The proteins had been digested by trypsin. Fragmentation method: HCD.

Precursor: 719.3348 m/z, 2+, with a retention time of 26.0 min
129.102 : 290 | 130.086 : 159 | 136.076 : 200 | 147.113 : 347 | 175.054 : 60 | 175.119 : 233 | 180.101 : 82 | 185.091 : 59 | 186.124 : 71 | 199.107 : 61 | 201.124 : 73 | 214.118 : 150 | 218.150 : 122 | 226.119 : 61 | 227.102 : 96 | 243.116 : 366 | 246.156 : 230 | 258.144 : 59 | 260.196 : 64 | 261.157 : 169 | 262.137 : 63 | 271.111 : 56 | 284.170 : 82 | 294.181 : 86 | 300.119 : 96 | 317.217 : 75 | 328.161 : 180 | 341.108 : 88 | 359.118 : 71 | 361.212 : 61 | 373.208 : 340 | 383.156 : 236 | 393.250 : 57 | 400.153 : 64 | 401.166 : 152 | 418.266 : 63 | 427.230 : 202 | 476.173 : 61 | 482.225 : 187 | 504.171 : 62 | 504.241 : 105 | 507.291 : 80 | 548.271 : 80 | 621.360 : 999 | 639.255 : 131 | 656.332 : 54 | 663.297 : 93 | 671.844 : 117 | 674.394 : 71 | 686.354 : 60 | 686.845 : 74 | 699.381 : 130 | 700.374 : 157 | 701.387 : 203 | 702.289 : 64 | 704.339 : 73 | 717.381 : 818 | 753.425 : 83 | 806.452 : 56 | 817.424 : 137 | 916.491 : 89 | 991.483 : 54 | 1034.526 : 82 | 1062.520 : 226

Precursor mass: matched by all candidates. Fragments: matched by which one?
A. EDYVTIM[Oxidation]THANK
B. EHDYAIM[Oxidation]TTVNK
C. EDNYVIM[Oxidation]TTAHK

Choice C (EDNYVIM[Oxidation]TTAHK). Looking at matched b and y ions, we get 2 for A, 2 for B and 6 for C.

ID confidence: high, 90%
Peak labels: y(1) at 147.11, y(1)-H2O at 129.10, y(9)-NH3 at 1062.52, imm Y at 136.08, y(1)-NH3 at 130.09, y(7) at 817.42, y(8) at 916.49, b(3)-H2O at 341.11, y(7)-CH4SO at 753.43, y(2) at 284.17, y(6) at 704.34, b(3) at 359.12, b(4)-H2O at 504.17